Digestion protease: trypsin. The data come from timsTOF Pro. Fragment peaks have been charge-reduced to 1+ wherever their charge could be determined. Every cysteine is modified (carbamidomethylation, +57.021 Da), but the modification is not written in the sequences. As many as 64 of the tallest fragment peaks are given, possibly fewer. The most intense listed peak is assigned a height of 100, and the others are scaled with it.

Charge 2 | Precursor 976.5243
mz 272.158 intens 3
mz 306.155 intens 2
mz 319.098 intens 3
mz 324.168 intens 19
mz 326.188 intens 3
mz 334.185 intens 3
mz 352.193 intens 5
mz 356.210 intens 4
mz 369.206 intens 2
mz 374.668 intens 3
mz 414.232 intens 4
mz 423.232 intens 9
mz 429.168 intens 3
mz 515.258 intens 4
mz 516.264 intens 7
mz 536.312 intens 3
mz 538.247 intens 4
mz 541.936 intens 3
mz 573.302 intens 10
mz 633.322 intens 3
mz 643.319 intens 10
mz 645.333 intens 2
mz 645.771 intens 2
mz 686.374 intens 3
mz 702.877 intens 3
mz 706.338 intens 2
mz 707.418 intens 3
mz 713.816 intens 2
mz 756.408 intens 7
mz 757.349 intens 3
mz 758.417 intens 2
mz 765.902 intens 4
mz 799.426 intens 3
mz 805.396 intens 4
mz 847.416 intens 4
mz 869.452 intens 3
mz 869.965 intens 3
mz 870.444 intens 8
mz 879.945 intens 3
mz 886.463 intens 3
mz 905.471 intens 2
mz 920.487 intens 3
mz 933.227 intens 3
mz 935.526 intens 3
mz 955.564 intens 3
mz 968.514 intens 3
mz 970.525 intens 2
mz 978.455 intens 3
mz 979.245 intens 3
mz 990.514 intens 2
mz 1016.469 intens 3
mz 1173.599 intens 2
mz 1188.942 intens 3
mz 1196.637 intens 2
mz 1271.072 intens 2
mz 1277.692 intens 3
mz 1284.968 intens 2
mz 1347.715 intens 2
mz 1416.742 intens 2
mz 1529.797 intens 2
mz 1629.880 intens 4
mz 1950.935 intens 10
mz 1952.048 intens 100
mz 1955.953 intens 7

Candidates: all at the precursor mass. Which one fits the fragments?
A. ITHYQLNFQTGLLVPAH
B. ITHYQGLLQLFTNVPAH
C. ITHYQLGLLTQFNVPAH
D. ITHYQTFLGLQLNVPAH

Selected: A, ITHYQLNFQTGLLVPAH.

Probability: 0.99
Annotation:
internal TGL 272.158
y3-H2O 306.155
y3 324.168
b3-H2O 334.185
b3 352.193
y4 423.232
b4 515.258
y5 536.312
b9²⁺ 573.302
b5 643.319
b6 756.408
y15²⁺ 869.452
b7 870.444
y9 935.526
y11 1196.637
b12 1416.742
b13 1529.797